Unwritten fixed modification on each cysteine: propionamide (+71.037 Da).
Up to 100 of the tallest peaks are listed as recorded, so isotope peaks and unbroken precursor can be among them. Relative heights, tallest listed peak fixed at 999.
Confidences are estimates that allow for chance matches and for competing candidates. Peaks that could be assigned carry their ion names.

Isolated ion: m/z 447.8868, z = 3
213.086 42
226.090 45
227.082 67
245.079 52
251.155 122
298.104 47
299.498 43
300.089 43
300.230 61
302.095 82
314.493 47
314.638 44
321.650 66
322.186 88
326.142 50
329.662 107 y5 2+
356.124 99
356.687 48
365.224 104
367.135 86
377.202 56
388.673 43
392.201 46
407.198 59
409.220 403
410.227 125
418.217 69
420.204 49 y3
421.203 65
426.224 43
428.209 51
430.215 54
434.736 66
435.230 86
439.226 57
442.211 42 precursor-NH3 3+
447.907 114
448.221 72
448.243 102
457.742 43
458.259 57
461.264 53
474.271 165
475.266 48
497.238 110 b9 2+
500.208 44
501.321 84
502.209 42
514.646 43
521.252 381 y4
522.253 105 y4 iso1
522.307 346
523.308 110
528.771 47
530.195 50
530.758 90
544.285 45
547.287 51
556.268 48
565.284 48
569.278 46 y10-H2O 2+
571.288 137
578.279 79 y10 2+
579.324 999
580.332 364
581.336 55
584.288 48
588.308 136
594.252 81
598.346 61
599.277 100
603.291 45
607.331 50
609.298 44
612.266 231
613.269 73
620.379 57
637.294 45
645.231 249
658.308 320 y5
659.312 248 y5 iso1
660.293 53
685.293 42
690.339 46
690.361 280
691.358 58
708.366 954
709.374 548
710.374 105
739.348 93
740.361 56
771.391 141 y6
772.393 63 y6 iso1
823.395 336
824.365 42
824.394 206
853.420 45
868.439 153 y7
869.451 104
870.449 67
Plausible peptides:
1. WGETPLHTACR - 99%
Modified residues: only the fixed ones
Molecular formula: C58H88N18O17S
Theoretical neutral mass: 1340.6296 Da
Mass error: +6.7 ppm
Intensity explained: 16%
Backbone bonds with an ion: 7 of 10
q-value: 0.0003
Protein: Rabankyrin-5 (ANKFY1, Q9P2R3)
Position in protein: 490-500
Taxon: Homo sapiens
Measured neutral mass: 1340.639 Da
Order taken from the database: G2-T4, C10-R11
Probably mixed in: ADEGISFR [z=2] - y2 322.186, y3 409.220, y5 579.324, y6 708.366, y7 823.395

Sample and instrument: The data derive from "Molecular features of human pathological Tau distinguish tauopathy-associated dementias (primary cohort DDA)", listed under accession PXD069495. The sample was taken from Homo sapiens. Sample details: material: cerebral cortex; clinical group: chronic traumatic encephalopathy; extract: sarkosyl-insoluble fraction. Digest: trypsin. Spectra were acquired on timsTOF Pro.